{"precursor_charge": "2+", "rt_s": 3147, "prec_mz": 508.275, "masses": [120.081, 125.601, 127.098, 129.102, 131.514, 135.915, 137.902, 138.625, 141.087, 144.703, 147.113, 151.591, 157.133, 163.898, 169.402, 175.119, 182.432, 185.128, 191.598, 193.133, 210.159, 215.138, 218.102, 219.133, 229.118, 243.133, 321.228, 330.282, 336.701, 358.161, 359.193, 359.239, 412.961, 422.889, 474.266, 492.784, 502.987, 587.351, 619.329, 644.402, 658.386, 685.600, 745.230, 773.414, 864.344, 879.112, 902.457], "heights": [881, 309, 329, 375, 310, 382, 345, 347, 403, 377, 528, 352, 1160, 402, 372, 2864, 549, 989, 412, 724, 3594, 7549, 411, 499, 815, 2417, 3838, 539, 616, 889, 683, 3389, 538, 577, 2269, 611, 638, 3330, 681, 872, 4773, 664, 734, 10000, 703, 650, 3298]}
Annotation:
mz,ion
175.119,y1
359.239,y3
474.266,y4
587.351,y5
658.386,y6
773.414,y7
902.457,y8
243.133,b2
358.161,b3
215.138,a2
157.133,int. AL-CO
185.128,int. AL
229.118,int. LD
ID: LEDALDLAR
Assignment confidence: 0.99
Modified residues: none; Calculated mass: 1014.5346 Da; Matched intensity: 64%; Bonds covered: 7 of 8; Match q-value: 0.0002; Source protein: phosphoenolpyruvate--protein phosphotransferase (THSYN_16765, A0A2K8UBK4); Protein positions: 323-331; Precursor neutral mass: 1014.535 Da

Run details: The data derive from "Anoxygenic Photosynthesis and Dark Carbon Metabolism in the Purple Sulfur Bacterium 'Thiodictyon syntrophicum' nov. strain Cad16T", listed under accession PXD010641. Species: Candidatus Thiodictyon syntrophicum str. Cad16. The proteins were cleaved with trypsin. The spectra come from Q Exactive, and fragmentation was by HCD.